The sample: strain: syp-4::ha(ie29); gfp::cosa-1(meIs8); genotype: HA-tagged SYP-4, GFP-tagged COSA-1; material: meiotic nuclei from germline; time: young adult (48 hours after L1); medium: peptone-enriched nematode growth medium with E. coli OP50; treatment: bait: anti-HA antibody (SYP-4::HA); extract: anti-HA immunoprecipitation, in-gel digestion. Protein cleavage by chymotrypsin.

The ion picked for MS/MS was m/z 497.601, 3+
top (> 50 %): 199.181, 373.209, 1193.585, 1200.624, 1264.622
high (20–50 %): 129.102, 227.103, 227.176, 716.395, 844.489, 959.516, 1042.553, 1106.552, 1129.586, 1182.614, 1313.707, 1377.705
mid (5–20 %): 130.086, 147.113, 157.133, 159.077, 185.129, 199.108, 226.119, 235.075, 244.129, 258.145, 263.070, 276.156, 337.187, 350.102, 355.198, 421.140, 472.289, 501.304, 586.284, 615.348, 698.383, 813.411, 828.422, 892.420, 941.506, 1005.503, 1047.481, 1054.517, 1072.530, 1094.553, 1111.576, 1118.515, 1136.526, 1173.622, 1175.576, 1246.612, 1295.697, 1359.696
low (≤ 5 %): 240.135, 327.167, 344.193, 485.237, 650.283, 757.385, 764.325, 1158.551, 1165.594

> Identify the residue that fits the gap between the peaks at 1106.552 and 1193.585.
The distance between the peaks is 87.033, which fits the residue mass of serine (S), 87.032.

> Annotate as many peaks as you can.
y1-H2O: 129.102
y1-NH3: 130.086
y1: 147.113
internal LA-CO: 157.133
internal AS: 159.077
internal LA: 185.129
internal PE-CO: 199.108
a2: 199.181
internal PE: 227.103
b2: 227.176
internal SM[Oxidation]: 235.075
internal DK: 244.129
y2-H2O: 258.145
internal M[Oxidation]D: 263.070
y2: 276.156
internal KTN: 344.193
internal SM[Oxidation]D: 350.102
y3-H2O: 355.198
y3: 373.209
internal ASM[Oxidation]D: 421.140
internal KTNK: 472.289
y4: 501.304
y5: 615.348
y6-H2O: 698.383
y6: 716.395
b7-H2O: 757.385
y7: 844.489
y8-H2O: 941.506
y8: 959.516
y9-CH4SO: 1042.553
y9: 1106.552
y10-CH4SO: 1129.586
y10-H2O: 1175.576
y10: 1193.585
y11-CH4SO: 1200.624
y11-H2O: 1246.612
y11: 1264.622
y12-CH4SO: 1313.707
y12-H2O: 1359.696
y12: 1377.705

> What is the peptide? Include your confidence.
ILASM[Oxidation]DKTNKPEK [99%]

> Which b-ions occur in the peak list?
b2.